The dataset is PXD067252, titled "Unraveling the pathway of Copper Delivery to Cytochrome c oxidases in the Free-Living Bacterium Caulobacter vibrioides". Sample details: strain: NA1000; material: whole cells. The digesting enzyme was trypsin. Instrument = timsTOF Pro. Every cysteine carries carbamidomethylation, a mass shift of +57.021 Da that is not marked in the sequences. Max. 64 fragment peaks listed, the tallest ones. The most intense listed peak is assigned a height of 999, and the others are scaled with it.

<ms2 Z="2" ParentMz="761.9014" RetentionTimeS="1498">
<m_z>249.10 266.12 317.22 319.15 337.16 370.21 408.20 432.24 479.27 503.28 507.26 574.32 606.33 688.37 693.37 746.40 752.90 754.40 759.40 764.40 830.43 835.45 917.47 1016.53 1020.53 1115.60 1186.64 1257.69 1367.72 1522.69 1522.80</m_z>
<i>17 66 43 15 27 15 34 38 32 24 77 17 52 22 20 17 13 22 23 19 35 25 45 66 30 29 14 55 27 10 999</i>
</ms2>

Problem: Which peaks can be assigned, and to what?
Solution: {"b2-NH3": 249.10, "b2": 266.12, "y3": 317.22, "b3-H2O": 319.15, "b3": 337.16, "internal QAAV": 370.21, "b4": 408.20, "y4": 432.24, "a5": 479.27, "y5": 503.28, "b5": 507.26, "y6": 574.32, "b6": 606.33, "y7": 688.37, "b7": 693.37, "b8-H2O": 746.40, "precursor-H2O++": 752.90, "y8": 759.40, "b8": 764.40, "y9": 830.43, "b9": 835.45, "y10": 917.47, "y11": 1016.53, "b11": 1020.53, "y12": 1115.60, "y13": 1186.64, "y14": 1257.69, "y15-H2O": 1367.72, "precursor": 1522.80}

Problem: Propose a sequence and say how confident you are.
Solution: HQAAVVSAANAADLGK 0.99